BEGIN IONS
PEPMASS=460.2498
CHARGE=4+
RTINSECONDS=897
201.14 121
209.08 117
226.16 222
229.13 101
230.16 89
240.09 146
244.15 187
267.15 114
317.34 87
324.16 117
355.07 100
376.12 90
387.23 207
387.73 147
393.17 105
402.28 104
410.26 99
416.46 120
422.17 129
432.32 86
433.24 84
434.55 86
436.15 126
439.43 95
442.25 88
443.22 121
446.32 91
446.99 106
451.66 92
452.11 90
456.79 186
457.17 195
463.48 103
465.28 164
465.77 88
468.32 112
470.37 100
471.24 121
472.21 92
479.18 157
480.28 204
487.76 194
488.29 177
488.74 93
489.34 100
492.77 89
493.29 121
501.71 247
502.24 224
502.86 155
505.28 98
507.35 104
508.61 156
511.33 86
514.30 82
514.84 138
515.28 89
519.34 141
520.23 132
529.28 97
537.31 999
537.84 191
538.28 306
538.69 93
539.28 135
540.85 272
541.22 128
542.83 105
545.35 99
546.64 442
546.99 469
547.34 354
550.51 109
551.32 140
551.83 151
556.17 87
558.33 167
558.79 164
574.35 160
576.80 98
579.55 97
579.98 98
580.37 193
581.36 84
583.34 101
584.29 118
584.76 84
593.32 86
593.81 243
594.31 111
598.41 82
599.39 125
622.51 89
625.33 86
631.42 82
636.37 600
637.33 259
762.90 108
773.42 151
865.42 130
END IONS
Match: TVNSLRKHEHVGSFAR (0.99)
Mods: none
Formula: C79H128N28O23
Calculated mass: 1836.9707 Da
Error: -0.3 ppm
Intensity explained: 21%
Source protein: Elongin-A (ELOA, Q14241)
Residues: 51-66
Protein's organism: Homo sapiens
Observed mass: 1836.970 Da
Order not shown by the fragments: T1-V2, N3-S4, K7-E9, F14-R16
Peak annotations: 537.31 is y5+; 636.37 is y6+; 546.99 is y14+++; 637.33 is y6+ isotope; 480.28 is y4+; 773.42 is y7+; 201.14 is b2+; 584.29 is y10++; 393.17 is y3+; 402.28 is b4+; 515.28 is b5+

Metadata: Origin (species): Homo sapiens. The sample: strain: HEK293A; material: cells; genotype: co-transfected NTD-RRP1B and CTD-PP1g split TurboID; treatment: biotin labeling; time: 4 h biotin labeling; extract: streptavidin affinity purification, on-bead digestion. Peptides were generated by digestion with trypsin. The fragmentation method was HCD, and the measurements were made on LTQ Orbitrap. Low-resolution MS/MS; allow 0.5 m/z on fragment masses.